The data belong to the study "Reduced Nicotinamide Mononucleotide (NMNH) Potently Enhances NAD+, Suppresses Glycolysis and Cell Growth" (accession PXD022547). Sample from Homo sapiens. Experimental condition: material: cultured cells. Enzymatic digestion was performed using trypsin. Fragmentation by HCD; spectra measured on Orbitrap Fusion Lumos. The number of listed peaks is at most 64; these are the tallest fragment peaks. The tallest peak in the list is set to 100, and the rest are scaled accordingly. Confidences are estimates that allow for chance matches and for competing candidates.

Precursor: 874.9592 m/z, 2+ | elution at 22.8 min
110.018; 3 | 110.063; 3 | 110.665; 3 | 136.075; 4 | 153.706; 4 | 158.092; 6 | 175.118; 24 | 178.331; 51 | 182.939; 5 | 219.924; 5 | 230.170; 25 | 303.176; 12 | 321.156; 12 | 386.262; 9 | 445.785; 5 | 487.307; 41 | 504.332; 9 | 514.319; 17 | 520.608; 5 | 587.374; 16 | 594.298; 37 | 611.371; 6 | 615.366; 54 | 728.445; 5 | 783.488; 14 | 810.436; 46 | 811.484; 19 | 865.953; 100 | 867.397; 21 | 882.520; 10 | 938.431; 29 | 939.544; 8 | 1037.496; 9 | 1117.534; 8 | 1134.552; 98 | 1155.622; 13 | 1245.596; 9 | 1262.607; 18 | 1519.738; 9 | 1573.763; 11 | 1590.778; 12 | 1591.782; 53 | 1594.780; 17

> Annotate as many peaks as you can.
{"y1": 175.118, "y5": 594.298, "y8": 867.397, "y9": 938.431, "y10": 1037.496, "y11": 1134.552, "y12": 1262.607, "y13^2": 810.436, "b2": 487.307, "b3": 615.366, "b5": 811.484, "b6": 882.520, "b7": 939.544, "b9": 1155.622, "y1-NH3": 158.092, "y2-NH3": 321.156, "y11-NH3": 1117.534, "a3": 587.374, "a5": 783.488, "precursor-H2O^2": 865.953, "imm Y": 136.075, "whole tag": 230.170}

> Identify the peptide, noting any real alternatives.
EK[+229.1629]QPVAGSEGAQYR
Certainty: confident
Next best: nothing close

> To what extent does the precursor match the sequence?
The calculated value is m/z 874.9601, and the resulting error is -1.0 ppm.